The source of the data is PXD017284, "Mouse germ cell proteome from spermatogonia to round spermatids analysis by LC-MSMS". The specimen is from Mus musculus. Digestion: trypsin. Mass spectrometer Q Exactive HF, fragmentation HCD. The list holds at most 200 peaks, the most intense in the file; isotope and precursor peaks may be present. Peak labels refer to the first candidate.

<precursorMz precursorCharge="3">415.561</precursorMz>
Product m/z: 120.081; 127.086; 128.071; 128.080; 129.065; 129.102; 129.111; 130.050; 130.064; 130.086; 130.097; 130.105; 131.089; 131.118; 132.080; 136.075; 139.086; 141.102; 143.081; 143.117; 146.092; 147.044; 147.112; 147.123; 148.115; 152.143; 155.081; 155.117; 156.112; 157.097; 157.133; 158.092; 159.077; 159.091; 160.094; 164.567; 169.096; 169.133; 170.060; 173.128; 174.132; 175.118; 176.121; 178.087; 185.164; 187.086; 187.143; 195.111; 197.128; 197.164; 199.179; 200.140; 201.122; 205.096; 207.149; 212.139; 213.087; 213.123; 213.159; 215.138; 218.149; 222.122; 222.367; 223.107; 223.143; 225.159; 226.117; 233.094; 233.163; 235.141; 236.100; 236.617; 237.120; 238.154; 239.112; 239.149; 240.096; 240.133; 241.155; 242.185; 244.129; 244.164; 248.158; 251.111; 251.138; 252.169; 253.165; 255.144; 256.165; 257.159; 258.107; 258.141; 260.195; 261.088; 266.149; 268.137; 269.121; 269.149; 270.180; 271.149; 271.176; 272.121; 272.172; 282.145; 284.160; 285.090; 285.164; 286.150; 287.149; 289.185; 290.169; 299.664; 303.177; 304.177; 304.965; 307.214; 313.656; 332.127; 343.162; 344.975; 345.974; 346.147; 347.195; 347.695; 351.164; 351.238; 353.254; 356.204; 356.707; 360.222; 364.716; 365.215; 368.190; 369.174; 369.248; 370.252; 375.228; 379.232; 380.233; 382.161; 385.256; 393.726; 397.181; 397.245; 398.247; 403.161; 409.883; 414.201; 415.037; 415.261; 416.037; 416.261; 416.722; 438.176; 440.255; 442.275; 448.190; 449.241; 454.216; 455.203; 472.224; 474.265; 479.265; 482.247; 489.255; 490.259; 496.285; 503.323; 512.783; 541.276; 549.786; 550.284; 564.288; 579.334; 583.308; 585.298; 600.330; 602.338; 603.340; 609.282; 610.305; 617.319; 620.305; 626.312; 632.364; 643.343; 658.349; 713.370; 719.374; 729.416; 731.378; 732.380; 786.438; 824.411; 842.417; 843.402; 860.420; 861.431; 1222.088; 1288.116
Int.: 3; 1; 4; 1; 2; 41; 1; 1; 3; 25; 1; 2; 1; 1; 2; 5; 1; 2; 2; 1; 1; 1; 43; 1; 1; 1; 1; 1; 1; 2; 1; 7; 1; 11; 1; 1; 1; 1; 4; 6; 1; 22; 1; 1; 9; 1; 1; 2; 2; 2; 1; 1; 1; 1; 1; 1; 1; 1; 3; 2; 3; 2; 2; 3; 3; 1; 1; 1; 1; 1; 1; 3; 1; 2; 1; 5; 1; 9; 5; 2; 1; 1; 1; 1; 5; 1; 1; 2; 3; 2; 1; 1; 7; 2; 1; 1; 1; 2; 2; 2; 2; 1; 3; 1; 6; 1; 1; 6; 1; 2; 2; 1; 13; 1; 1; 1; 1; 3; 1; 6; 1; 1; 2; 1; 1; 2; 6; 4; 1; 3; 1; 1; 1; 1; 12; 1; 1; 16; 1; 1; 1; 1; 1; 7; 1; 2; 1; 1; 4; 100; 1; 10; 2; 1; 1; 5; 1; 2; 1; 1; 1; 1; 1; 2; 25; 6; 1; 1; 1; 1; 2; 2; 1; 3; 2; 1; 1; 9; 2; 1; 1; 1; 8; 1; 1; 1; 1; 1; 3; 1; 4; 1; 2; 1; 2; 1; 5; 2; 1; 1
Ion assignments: 175.118 is y1 +R, 303.177 is y2 +Q, 489.255 is y3 +W, 602.338 is y4 +L, 731.378 is y5 +E, 860.420 is y6 +E, 257.159 is b2 +KQ, 385.256 is b3 +K, 643.343 is b5 +EE, 158.092 is y1-NH3, 285.164 is y2-H2O, 286.150 is y2-NH3, 472.224 is y3-NH3, 236.617 is y3-NH3(2+), 713.370 is y5-H2O, 842.417 is y6-H2O, 843.402 is y6-NH3, 549.786 is y8-H2O(2+), 239.149 is b2-H2O, 240.133 is b2-NH3, 120.081 is b2-H2O(2+), 496.285 is b4-H2O, 626.312 is b5-NH3, 313.656 is b5-NH3(2+), 409.883 is p-NH3(3+), 129.111 is Imm-R, 159.091 is Imm-W, 160.094 is Imm-W+i, 176.121 is y1+i, 237.120 is y3-NH3(2+)+i, 304.177 is y2+i, 490.259 is y3+i, 550.284 is y8-H2O(2+)+i, 603.340 is y4+i, 732.380 is y5+i, 861.431 is y6+i
Assignment: KQKEELWQR
Posterior probability: 99%
Mods: none
Theoretical neutral mass: 1243.6673 Da
Matched intensity: 23%
Bond coverage: 7 of 8